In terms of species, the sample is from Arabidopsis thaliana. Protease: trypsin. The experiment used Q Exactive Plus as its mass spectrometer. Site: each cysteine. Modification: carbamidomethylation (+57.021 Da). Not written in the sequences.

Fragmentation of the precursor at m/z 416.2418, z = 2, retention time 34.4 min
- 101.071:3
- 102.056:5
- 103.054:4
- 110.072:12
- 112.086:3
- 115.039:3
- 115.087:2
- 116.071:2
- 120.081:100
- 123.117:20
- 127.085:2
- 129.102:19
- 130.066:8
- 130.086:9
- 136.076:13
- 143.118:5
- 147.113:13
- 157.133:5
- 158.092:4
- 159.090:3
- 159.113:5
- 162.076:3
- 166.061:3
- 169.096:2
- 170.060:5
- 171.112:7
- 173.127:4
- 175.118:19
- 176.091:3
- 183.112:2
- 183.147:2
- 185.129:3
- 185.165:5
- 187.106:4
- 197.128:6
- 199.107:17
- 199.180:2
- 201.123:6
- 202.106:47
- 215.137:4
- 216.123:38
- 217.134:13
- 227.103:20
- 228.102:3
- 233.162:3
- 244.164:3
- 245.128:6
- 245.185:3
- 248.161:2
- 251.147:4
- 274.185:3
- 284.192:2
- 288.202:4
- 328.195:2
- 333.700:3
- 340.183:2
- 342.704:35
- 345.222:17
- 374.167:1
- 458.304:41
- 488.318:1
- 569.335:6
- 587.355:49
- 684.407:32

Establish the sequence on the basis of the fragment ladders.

A neutral mass of 830.469 Da follows from the precursor at m/z 416.2418 with charge 2+.

Stepping through the y ions from the C-terminus, beginning from water plus a proton (19.018):
y1 175.118: +156.100 = R
y2 288.202: +113.084 = L/I
y3 345.222: +57.020 = G
y4 458.304: +113.082 = L/I
y5 587.355: +129.051 = E
y6 684.407: +97.052 = P
The last y ion falls 147.07 short of MH+, which corresponds to F

The b ions, taken from the N-terminus, build up from a proton (1.007):
b2 245.128: +244.121 = a gap that fits F + P, or L/I + M (order open)
b3 374.167: +129.039 = E

FPELGLR, calculated mass 830.465 Da, is the peptide that was matched. Telling L from I takes more than these masses.

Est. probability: 99%
Labelled peaks: Imm-F 120.081 | y5 587.355 | y4 458.304 | y6^2 342.704 | y6 684.407 | internal PE 227.103 | y1 175.118 | internal PE-CO 199.107 | y3 345.222 | a2 217.134 | internal LG 171.112 | b2 245.128 | y5-H2O 569.335 | internal LG-CO 143.118 | Imm-E 102.056 | y1-NH3 158.092 | y2 288.202 | Imm-R-NH3 112.086 | y6-H2O^2 333.700 | internal PEL 340.183 | y3-NH3 328.195 | b3 374.167